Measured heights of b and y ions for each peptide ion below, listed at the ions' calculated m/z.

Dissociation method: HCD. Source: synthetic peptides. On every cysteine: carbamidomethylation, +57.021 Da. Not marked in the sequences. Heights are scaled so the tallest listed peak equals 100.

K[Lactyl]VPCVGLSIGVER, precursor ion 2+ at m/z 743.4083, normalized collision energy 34
175.119   26 [y1]
300.192   25 [b2]
304.162   5 [y2]
397.245   1 [b3]
403.230   2 [y3]
460.251   15 [y4]
573.336   12 [y5]
660.367   36 [y6]
713.365   2 [b6]
773.452   13 [y7]
830.473   100 [y8]
929.541   80 [y9]

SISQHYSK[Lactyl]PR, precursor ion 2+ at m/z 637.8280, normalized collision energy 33
175.119   23 [y1]
201.123   26 [b2]
272.172   20 [y2]
288.155   9 [b3]
416.214   2 [b4]
430.225   51 [y6++]
472.288   9 [y3]
494.254   3 [y7++]
537.770   39 [y8++]
553.273   10 [b5]
559.320   65 [y4]
594.312   5 [y9++]
716.336   7 [b6]
722.383   100 [y5]
803.368   8 [b7]
859.442   81 [y6]
987.501   13 [y7]
1003.484   7 [b8]
1074.533   54 [y8]
1100.537   6 [b9]

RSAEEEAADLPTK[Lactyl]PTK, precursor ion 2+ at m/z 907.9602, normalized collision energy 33
147.113   19 [y1]
248.160   13 [y2]
345.213   95 [y3]
444.220   5 [b4]
545.329   11 [y4]
573.263   5 [b5]
702.305   11 [b6]
743.430   22 [y6]
844.380   4 [b8]
856.514   23 [y7]
959.406   100 [b9]
971.541   4 [y8]
1042.578   3 [y9]
1072.491   48 [b10]
1270.591   24 [b12]
1470.707   56 [b13]